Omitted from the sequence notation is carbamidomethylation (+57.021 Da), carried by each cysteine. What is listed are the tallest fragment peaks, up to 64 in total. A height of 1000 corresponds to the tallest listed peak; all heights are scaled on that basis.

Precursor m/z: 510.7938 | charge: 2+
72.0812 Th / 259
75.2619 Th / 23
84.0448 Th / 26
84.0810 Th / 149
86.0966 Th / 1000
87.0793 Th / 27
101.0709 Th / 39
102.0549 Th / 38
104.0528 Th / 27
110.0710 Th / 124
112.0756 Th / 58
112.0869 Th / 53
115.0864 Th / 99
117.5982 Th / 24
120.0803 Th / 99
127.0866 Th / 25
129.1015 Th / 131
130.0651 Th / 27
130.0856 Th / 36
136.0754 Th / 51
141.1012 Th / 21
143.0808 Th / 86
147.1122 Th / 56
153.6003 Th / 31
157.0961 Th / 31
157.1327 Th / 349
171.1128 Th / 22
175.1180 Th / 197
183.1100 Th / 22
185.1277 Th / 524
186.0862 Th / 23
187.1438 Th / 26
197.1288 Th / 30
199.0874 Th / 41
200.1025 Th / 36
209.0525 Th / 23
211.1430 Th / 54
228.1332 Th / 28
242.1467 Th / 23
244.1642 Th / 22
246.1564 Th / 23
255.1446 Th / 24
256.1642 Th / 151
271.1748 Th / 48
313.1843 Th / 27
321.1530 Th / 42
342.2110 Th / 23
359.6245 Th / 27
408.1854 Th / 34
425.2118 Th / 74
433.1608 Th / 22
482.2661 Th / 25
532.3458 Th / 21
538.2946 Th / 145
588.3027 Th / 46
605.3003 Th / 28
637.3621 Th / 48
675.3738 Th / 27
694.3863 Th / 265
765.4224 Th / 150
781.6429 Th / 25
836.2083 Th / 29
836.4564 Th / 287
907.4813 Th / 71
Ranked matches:
1. LAAAGVLSYR (prob. 0.99)
Modifications: none
Formula: C46H77N13O13
Precursor error: -3.3 ppm
Share of listed intensity explained: 72%
Bond coverage: 7 of 9
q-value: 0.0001
Protein match: 4-alpha-glucanotransferase (malQ, A0A0K2G9G5)
Position in protein: 567-576
Species: Nitrospira moscoviensis
Precursor neutral mass: 1019.573 Da
Annotation:
* 72.0812 = immonium V
* 86.0966 = immonium L/I
* 112.0869 = immonium R-NH3
* 115.0864 = AA-CO internal
* 129.1015 = GV-CO internal
* 136.0754 = immonium Y
* 143.0808 = AA internal
* 157.0961 = GV internal
* 157.1327 = a(2)
* 175.1180 = y(1)
* 185.1277 = b(2)
* 200.1025 = AAG internal
* 228.1332 = AGV internal
* 256.1642 = b(3)
* 321.1530 = y(2)-NH3
* 408.1854 = y(3)-NH3
* 425.2118 = y(3)
* 538.2946 = y(4)
* 637.3621 = y(5)
* 694.3863 = y(6)
* 765.4224 = y(7)
* 836.4564 = y(8)

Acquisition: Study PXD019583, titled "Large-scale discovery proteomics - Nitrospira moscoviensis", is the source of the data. Organism: Nitrospira moscoviensis. The protease here was trypsin. Instrument of acquisition: Q Exactive.